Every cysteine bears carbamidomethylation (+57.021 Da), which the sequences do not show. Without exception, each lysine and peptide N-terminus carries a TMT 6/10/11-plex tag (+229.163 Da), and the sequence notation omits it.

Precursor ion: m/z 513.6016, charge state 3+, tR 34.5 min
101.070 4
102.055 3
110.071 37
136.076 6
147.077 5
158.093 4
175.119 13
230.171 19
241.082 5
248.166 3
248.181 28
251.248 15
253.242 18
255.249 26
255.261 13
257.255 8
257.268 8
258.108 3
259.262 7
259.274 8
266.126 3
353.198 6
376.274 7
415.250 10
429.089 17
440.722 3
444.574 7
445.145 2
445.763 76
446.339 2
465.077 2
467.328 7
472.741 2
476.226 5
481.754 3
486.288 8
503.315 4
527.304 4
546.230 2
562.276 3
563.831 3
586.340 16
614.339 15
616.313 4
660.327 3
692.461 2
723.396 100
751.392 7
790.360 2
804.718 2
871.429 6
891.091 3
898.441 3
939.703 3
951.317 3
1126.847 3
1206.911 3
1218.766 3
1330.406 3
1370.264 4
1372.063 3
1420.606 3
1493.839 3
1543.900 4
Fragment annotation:
* 101.070 = immonium Q
* 102.055 = immonium E
* 110.071 = immonium H
* 158.093 = y(1)-NH3
* 175.119 = y(1)
* 230.171 = intact tag
* 415.250 = b(2)
* 486.288 = b(3)
* 562.276 = b(8)++
* 614.339 = b(4)
* 660.327 = y(5)
* 751.392 = b(5)
Peptide candidates:
1. NAAQHQEDLQR [confident]
Elemental formula: C60[13C]4H104N21[15N]O22 | Monoisotopic mass: 1537.7800 Da

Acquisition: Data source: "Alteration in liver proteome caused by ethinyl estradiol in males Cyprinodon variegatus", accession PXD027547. The sample derives from Cyprinodon variegatus. The study asks how the synthetic estrogen ethinyl estradiol changes the liver proteome of adult male sheepshead minnow. Fish were exposed to 100 ng/L ethinyl estradiol or a DMSO solvent control for 7 days. Five pools per treatment, each of three fish, were labelled in one TMT10-plex set and split into 8 fractions. Conditions of this sample: run type: fraction series; material: liver; sex: male; TMT mix: 5 ethinyl estradiol 100 ng/L pools and 5 solvent control (DMSO) pools; time: 7 days exposure. Peptides were generated by digestion with trypsin. Spectra from LTQ Orbitrap Elite.